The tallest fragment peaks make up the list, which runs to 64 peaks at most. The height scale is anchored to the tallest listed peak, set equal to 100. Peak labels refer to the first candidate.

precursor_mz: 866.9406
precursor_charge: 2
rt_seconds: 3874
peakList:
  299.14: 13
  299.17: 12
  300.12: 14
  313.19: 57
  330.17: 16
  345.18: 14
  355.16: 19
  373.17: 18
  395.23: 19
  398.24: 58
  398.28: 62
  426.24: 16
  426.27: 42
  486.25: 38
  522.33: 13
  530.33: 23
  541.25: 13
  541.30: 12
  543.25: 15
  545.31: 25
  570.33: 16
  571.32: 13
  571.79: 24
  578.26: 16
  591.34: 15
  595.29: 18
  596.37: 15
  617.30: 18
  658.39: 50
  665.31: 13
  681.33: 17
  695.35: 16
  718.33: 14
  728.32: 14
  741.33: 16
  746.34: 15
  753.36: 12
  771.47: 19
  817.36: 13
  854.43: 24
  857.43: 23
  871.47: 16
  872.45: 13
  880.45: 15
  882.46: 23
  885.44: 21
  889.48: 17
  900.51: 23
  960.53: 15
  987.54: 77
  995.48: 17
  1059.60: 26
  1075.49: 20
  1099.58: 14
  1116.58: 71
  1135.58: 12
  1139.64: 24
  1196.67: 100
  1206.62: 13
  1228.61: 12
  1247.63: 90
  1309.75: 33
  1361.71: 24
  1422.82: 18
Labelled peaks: y4 = 530.33; y5 +Q = 658.39; y6 +I = 771.47; y7 +E = 900.51; y8 +S = 987.54; y9 +E = 1116.58; y10 +M = 1247.63; b4 = 373.17; b5 +L = 486.25; b6 +M = 617.30; b7 +E = 746.34; b10 +SEI = 1075.49; b4-H2O = 355.16; b7-H2O = 728.32; int SEL = 330.17
Sequence: VGSELMESEIQELLR 99%
Modifications: none
Mass error: -2.7 ppm
Cleavages seen: 8 of 14
Precursor neutral mass: 1731.867 Da
Residues whose order the peaks leave open: V1-E4, E12-R15

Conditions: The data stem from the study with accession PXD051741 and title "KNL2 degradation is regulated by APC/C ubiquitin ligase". The sample was taken from Arabidopsis thaliana. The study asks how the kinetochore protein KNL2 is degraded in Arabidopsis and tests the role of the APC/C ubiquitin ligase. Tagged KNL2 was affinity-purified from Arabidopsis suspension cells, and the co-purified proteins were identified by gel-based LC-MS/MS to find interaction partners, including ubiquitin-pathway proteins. Conditions of this sample: extract: IgG bead affinity purification, in-gel tryptic digest. Proteolysis was carried out with trypsin. Mass spectrometer used: maXis.